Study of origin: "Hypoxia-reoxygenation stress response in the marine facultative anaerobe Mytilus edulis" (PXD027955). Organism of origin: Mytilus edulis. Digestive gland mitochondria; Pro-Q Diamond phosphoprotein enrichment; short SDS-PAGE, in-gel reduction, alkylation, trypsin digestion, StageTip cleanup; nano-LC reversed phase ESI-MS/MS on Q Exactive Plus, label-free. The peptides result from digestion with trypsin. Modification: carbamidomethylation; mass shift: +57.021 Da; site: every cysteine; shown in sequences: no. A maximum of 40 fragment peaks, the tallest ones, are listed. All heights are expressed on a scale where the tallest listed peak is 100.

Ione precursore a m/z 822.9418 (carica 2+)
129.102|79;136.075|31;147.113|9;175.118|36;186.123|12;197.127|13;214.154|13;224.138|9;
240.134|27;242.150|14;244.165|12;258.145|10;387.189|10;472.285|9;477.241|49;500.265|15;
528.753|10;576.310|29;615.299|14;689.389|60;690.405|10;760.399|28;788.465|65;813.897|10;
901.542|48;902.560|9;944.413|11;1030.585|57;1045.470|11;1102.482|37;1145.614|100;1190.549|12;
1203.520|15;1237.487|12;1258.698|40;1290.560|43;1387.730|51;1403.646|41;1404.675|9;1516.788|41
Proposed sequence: KEEIDEIVLVGGSTR
Reliability: very strong, 99%
PTMs: none; Molecular formula: C70H121N19O26; Mass error: -2.4 ppm; Backbone bonds with an ion: 11 of 14; Neutral mass: 1643.869 Da
Explained peaks: 175.118: y1 | 477.241: y5 | 576.310: y6 | 689.389: y7 | 788.465: y8 | 901.542: y9 | 1030.585: y10 | 1145.614: y11 | 1258.698: y12 | 1387.730: y13 | 1516.788: y14 | 258.145: b2 | 387.189: b3 | 500.265: b4 | 615.299: b5 | 240.134: b2-H2O